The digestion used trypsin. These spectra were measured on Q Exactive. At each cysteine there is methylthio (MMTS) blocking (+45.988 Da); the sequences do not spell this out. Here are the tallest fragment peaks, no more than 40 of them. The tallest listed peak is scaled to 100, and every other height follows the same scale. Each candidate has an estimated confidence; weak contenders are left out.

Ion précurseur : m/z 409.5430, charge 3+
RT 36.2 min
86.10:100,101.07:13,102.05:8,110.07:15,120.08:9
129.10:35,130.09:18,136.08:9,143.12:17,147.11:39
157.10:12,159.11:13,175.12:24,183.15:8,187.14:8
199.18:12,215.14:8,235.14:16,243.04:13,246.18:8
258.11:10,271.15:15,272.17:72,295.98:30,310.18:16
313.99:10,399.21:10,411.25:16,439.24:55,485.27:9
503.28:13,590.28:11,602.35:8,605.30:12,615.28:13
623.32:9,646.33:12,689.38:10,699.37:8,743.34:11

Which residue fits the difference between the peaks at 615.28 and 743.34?
With a residue mass of 128.06, glutamine (Q) matches the gap of 128.06.

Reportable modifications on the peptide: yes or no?
No reportable modification.

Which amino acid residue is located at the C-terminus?
R (arginine).

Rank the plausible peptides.
SPISVQSESHR, high, 99%

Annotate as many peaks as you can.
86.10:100 [imm. L/I],101.07:13 [imm. Q],102.05:8 [imm. E],110.07:15 [imm. H],120.08:9 [?]
129.10:35 [?],130.09:18 [?],136.08:9 [?],143.12:17 [?],147.11:39 [?]
157.10:12 [a2],159.11:13 [?],175.12:24 [y1],183.15:8 [?],187.14:8 [?]
199.18:12 [?],215.14:8 [?],235.14:16 [?],243.04:13 [?],246.18:8 [?]
258.11:10 [?],271.15:15 [?],272.17:72 [?],295.98:30 [?],310.18:16 [?]
313.99:10 [?],399.21:10 [y3],411.25:16 [?],439.24:55 [?],485.27:9 [?]
503.28:13 [?],590.28:11 [?],602.35:8 [?],605.30:12 [?],615.28:13 [y5]
623.32:9 [?],646.33:12 [?],689.38:10 [?],699.37:8 [b7],743.34:11 [y6]

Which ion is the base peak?
What appears at m/z 86.10 is imm. L/I, namely the immonium ion of leucine or isoleucine.